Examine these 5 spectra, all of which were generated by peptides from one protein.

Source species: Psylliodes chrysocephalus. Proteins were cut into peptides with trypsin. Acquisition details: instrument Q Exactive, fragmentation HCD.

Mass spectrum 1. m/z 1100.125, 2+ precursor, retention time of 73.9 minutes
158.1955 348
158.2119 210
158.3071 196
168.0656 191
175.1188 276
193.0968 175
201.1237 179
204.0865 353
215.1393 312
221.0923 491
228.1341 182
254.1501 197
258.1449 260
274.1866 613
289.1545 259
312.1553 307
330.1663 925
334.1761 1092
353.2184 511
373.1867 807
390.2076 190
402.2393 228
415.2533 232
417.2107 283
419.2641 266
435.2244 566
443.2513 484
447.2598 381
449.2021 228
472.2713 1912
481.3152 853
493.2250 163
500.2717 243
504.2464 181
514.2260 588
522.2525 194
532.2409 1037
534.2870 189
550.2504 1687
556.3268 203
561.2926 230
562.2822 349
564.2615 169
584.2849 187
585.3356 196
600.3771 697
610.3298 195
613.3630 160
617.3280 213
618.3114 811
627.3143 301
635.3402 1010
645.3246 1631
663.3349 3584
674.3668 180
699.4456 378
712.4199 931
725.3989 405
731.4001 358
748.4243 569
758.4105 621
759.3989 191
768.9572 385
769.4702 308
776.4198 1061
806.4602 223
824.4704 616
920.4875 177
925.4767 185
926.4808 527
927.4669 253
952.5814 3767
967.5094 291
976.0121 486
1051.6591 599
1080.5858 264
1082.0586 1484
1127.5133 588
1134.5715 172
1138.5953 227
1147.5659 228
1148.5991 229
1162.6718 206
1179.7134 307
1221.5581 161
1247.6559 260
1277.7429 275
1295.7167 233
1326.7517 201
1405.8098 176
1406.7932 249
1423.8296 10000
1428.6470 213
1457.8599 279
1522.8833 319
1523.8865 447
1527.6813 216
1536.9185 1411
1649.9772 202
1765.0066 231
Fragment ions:
472.27 → y4
600.38 → y5 +K
699.45 → y6 +V
952.58 → y9 +PGV
1051.66 → y10 +V
1179.71 → y11 +Q
1423.83 → y13 +PF
712.42 → y13 2+
1536.92 → y14 +I
768.96 → y14 2+
1649.98 → y15 +I
1765.01 → y16 +D
221.09 → b2 +GY
334.18 → b3 +L
435.22 → b4 +T
550.25 → b5 +D
663.33 → b6 +I
776.42 → b7 +I
1148.60 → b10 +PFQ
1247.66 → b11 +V
258.14 → y2-H2O
1162.67 → y11-NH3
1405.81 → y13-H2O
1406.79 → y13-NH3
417.21 → b4-H2O
532.24 → b5-H2O
645.32 → b6-H2O
758.41 → b7-H2O
193.10 → a2
522.25 → a5
635.34 → a6
748.42 → a7
215.14 → int LT
228.13 → int QV
254.15 → int VPG
312.16 → int LTD-H2O
330.17 → int LTD
353.22 → int VPGV
373.19 → int PFQ
443.25 → int LTDI
481.32 → int PGVVK
Candidate peptides:
#1 GYLTDIIPFQVPGVVKPVEK	0.99

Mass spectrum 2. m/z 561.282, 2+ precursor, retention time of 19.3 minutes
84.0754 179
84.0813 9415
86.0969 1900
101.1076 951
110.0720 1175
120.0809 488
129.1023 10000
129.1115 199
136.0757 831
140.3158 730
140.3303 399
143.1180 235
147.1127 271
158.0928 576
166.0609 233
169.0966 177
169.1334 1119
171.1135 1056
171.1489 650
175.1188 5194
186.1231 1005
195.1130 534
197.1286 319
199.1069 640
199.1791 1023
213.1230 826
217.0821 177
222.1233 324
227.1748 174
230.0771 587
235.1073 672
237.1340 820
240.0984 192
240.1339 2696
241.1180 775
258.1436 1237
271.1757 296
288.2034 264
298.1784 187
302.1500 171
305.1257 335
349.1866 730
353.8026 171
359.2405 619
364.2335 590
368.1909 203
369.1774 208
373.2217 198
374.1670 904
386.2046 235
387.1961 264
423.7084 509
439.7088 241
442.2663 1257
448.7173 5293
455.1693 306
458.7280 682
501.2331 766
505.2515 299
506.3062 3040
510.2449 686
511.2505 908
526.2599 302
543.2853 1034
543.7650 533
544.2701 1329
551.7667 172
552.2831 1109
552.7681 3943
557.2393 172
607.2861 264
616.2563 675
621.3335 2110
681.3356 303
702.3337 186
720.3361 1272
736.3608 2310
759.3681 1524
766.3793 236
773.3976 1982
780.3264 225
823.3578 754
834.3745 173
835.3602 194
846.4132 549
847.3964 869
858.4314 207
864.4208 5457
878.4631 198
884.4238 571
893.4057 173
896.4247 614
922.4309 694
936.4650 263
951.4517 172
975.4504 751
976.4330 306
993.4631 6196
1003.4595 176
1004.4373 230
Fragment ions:
175.12 → y1 +R
288.20 → y2 +L
359.24 → y3 +A
506.31 → y4 +F
621.33 → y5 +D
736.36 → y6 +D
864.42 → y7 +Q
993.46 → y8 +E
258.14 → b2 +KE
386.20 → b3 +Q
501.23 → b4 +D
616.26 → b5 +D
158.09 → y1-NH3
271.18 → y2-NH3
846.41 → y7-H2O
847.40 → y7-NH3
423.71 → y7-H2O 2+
975.45 → y8-H2O
976.43 → y8-NH3
240.13 → b2-H2O
241.12 → b2-NH3
368.19 → b3-H2O
369.18 → b3-NH3
101.11 → a1
552.28 → p-H2O 2+
552.77 → p-NH3 2+
84.08 → imm(K-NH3)
86.10 → imm(L/I)
120.08 → imm(F)
Candidate peptides:
#1 KEQDDFALR	0.99

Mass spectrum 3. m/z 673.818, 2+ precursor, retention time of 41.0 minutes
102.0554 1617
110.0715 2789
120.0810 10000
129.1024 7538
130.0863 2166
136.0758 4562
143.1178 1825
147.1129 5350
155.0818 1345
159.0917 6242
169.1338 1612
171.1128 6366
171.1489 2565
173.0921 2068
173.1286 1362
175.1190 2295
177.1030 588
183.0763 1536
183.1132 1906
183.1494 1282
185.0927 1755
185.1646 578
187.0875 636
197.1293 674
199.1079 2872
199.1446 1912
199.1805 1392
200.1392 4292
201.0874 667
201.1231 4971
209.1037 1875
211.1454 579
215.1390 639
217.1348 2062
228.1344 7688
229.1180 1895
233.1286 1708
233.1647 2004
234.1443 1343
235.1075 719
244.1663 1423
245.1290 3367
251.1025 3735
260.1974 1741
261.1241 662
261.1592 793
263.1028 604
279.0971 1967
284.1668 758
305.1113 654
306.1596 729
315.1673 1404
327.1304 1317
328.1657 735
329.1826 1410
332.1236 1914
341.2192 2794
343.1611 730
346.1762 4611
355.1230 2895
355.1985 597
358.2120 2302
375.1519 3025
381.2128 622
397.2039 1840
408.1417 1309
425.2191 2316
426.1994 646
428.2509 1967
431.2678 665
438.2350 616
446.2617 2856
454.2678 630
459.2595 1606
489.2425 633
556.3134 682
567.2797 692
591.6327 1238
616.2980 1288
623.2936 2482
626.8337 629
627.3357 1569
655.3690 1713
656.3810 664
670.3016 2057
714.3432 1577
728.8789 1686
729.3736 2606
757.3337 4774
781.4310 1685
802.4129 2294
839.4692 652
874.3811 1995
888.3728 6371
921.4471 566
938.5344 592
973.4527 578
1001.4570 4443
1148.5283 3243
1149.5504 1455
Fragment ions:
147.11 → y1 +K
234.14 → y2 +S
397.20 → y3 +Y
670.30 → y6 +GTD
757.33 → y7 +S
888.37 → y8 +M
1001.46 → y9 +L
1148.53 → y10 +F
623.29 → y11 2+ +P
199.11 → b2 +TP
346.18 → b3 +F
459.26 → b4 +L
129.10 → y1-H2O
130.09 → y1-NH3
328.17 → b3-H2O
171.11 → a2
431.27 → a4
358.21 → int PFL
120.08 → imm(F)
136.08 → imm(Y)
Candidate peptides:
#1 TPFLMSGTDYSK	0.99

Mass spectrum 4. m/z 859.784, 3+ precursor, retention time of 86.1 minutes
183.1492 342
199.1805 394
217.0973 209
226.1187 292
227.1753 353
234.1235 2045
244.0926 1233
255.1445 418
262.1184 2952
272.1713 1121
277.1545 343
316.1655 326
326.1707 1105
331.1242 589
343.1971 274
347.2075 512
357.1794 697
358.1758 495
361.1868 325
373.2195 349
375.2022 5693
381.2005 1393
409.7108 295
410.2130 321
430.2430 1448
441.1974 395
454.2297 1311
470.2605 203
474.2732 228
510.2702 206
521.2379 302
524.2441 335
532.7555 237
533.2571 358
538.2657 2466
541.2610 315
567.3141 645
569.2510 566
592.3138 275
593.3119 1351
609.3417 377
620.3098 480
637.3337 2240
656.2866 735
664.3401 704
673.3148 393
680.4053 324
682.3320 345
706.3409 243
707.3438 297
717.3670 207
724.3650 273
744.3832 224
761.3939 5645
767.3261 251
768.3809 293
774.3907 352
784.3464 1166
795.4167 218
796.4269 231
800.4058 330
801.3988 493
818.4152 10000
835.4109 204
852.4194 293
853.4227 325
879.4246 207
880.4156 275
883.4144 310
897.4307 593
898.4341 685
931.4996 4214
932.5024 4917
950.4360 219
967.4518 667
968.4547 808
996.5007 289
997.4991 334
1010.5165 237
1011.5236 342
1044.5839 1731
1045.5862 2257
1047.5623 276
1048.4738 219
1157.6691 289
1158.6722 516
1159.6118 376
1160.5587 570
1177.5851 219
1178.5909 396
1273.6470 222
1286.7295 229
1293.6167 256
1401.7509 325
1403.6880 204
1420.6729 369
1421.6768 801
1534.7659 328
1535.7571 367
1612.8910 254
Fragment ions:
272.17 → y2 +PR
373.22 → y3 +T
430.24 → y4 +G
664.34 → y6 +AY
761.39 → y7 +P
381.20 → y7 2+
818.42 → y8 +G
409.71 → y8 2+
931.50 → y9 +L
1044.58 → y10 +L
1157.67 → y11 +L
262.12 → b2 +NF
375.20 → b3 +L
538.27 → b4 +Y
637.33 → b5 +V
724.37 → b6 +S
852.42 → b7 +Q
967.45 → b8 +D
1177.59 → b10 +PI
1420.67 → b12 +DQ
255.14 → y2-NH3
800.41 → y8-H2O
358.18 → b3-NH3
521.24 → b4-NH3
620.31 → b5-NH3
707.34 → b6-NH3
1160.56 → b10-NH3
234.12 → a2
347.21 → a3
510.27 → a4
609.34 → a5
199.18 → int LL-CO
226.12 → int GPA
227.18 → int LL
244.09 → int QD
277.15 → int LY
326.17 → int DPI
331.12 → int SQD
357.18 → int IDQ
441.20 → int DPID
454.23 → int QDPI
470.26 → int IDQL
567.31 → int PIDQL
932.50 → y9 13C
968.45 → b8 13C
1045.59 → y10 13C
Candidate peptides:
#1 NFLYVSQDPIDQLLLGPAYGTPR	0.99

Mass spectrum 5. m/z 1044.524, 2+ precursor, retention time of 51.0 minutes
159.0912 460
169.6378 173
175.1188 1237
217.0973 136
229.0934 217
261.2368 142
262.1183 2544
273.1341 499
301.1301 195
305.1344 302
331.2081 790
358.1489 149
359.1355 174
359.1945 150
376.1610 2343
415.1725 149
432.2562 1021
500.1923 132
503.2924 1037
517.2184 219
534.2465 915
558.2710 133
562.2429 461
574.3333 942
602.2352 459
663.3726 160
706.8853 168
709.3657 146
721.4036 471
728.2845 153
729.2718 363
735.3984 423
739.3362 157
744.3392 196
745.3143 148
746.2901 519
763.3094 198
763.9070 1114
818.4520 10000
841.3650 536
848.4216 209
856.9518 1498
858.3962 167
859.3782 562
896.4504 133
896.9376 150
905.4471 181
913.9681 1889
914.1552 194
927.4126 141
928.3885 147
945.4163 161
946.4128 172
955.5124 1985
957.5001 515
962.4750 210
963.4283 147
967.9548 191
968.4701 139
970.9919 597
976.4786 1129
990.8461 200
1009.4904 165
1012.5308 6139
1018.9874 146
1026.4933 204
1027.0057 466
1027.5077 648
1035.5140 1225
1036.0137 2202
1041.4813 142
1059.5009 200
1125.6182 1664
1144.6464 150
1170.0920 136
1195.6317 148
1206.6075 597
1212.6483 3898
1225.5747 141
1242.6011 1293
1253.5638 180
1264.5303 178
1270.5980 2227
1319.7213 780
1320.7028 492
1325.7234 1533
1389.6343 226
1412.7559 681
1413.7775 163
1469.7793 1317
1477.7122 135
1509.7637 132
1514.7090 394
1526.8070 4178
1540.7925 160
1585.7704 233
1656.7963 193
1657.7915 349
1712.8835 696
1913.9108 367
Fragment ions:
175.12 → y1 +R
331.21 → y3 +GV
432.26 → y4 +T
503.29 → y5 +A
574.33 → y6 +A
721.40 → y7 +F
818.45 → y8 +P
955.51 → y9 +H
1012.53 → y10 +G
1125.62 → y11 +I
1212.65 → y12 +S
1325.72 → y13 +L
663.37 → y13 2+
1412.76 → y14 +S
706.89 → y14 2+
1469.78 → y15 +G
735.40 → y15 2+
1526.81 → y16 +G
763.91 → y16 2+
1712.88 → y17 +W
856.95 → y17 2+
913.97 → y18 2+ +N
970.99 → y19 2+ +N
262.12 → b2 +FN
376.16 → b3 +N
562.24 → b4 +W
763.31 → b7 +GGS
963.43 → b9 +LS
1270.60 → b12 +IGH
1514.71 → b14 +PF
1585.77 → b15 +A
1656.80 → b16 +A
1913.91 → b19 +TGV
1195.63 → y12-NH3
1509.76 → y16-NH3
848.42 → y17-NH3 2+
905.45 → y18-NH3 2+
962.48 → y19-NH3 2+
358.15 → b3-H2O
359.14 → b3-NH3
602.24 → b5-NH3
745.31 → b7-H2O
746.29 → b7-NH3
858.40 → b8-H2O
859.38 → b8-NH3
945.42 → b9-H2O
946.41 → b9-NH3
1059.50 → b10-NH3
1253.56 → b12-NH3
534.25 → a4
1242.60 → a12
1035.51 → p-H2O 2+
1036.01 → p-NH3 2+
229.09 → int NN
273.13 → int NW-CO
301.13 → int NW
415.17 → int NNW
159.09 → imm(W)
1657.79 → b16 13C
Candidate peptides:
#1 FNNWGGSLSIGHPFAATGVR	0.99

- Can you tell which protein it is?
  acetyl-CoA C-acyltransferase (PSYICH_LOCUS14316, A0A9P0DD85).

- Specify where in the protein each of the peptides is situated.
  TPFLMSGTDYSK (57-68), KEQDDFALR (234-242), GYLTDIIPFQVPGVVKPVEK (254-273), NFLYVSQDPIDQLLLGPAYGTPR (335-357), FNNWGGSLSIGHPFAATGVR (413-432).

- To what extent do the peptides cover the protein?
  Coverage = 84/474 residues = 18%.